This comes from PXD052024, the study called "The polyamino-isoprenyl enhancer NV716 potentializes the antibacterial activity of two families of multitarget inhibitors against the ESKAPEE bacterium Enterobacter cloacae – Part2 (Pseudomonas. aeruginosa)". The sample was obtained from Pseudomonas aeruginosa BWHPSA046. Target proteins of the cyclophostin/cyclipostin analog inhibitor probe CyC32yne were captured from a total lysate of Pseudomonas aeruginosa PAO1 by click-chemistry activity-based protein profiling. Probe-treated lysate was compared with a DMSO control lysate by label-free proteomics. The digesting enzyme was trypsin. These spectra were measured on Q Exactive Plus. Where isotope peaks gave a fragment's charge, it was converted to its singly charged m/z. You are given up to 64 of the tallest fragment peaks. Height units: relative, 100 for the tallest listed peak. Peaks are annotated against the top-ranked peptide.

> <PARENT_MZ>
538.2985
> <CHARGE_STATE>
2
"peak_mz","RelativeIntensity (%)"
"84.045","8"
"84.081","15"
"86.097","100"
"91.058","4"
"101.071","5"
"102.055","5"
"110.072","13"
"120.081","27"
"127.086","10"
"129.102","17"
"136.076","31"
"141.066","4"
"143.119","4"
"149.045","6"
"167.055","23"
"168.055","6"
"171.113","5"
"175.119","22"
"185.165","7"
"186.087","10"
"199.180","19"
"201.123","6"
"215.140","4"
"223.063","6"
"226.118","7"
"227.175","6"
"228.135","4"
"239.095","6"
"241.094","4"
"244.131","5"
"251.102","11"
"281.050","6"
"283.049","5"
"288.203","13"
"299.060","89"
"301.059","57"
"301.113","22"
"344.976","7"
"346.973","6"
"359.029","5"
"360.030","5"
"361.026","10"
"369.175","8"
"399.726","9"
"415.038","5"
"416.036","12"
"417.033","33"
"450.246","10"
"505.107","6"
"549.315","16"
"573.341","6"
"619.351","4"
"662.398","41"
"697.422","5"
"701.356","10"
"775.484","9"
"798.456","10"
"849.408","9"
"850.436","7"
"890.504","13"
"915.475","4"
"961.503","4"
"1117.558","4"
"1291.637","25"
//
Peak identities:
| m/z | ion |
|---|---|
| 175.119 | y1 +R |
| 450.246 | y3 +FQ |
| 549.315 | y4 +V |
| 662.398 | y5 +L |
| 775.484 | y6 +I |
| 890.504 | y7 +D |
| 186.087 | b2 +AN |
| 301.113 | b3 +D |
| 84.045 | imm Q-NH3 |
| 86.097 | imm L/I |
| 101.071 | imm Q |
| 120.081 | imm F |
Plausible peptides:
  ANDILVFQR - 0.99
Mods: none | Chemical formula: C48H78N14O14 | Error: +0.2 ppm | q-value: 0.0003